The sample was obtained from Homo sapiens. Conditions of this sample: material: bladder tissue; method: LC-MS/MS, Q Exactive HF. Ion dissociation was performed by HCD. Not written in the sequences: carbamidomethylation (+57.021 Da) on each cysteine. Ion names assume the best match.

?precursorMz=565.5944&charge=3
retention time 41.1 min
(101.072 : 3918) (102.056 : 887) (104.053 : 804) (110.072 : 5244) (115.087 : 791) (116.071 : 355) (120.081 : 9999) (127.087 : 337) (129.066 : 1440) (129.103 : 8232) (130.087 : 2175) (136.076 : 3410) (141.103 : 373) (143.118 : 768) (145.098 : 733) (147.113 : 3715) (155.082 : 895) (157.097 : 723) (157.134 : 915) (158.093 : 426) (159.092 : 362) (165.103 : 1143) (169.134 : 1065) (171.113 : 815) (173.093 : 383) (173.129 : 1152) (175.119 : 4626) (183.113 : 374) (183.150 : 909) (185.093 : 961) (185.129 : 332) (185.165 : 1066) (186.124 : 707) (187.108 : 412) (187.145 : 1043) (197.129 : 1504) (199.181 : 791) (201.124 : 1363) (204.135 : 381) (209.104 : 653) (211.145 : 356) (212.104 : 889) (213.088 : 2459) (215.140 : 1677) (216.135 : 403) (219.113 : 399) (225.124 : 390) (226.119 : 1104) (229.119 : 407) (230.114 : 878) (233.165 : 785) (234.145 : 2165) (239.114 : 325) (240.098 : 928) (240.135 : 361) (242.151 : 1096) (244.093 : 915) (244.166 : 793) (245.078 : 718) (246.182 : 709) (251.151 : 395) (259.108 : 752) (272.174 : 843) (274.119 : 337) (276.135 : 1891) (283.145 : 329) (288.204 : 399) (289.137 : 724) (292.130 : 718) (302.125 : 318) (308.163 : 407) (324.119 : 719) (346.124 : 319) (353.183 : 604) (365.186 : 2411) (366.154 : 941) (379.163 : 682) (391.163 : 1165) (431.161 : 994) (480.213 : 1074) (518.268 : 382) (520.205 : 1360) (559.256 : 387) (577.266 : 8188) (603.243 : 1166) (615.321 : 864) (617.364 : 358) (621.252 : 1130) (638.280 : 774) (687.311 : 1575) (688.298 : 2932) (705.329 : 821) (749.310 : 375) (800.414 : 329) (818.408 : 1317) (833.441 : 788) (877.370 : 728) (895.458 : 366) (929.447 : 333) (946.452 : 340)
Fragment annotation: imm. Q 101.072, imm. E 102.056, imm. M 104.053, imm. F 120.081, y_1-18 129.103, y_1-17 130.087, y_1 147.113, y_2-18 216.135, y_2 234.145, b_2-17 259.108, b_2 276.135, y_5^2+ 289.137, internal DET 346.124, y_3 365.186, b_3 391.163, internal PDMS 431.161, y_4 480.213, b_4 520.205, y_5-18 559.256, y_5 577.266, b_5-18 603.243, b_5 621.252, y_6-18 687.311, y_6-17 688.298, y_6 705.329, b_6 749.310, y_7 818.408, b_7 877.370, y_8-17 929.447
Interpretation: FQDETQQLQPDMSK [confident]
Mods: none | Chemical formula: C71H111N19O27S | Precursor mass error: -0.2 ppm | Protein match: Gamma-tubulin complex component 6 (TUBGCP6, Q96RT7) | Organism: Homo sapiens | Measured neutral mass: 1693.761 Da | Order not fixed by the main ion series: F1-Q2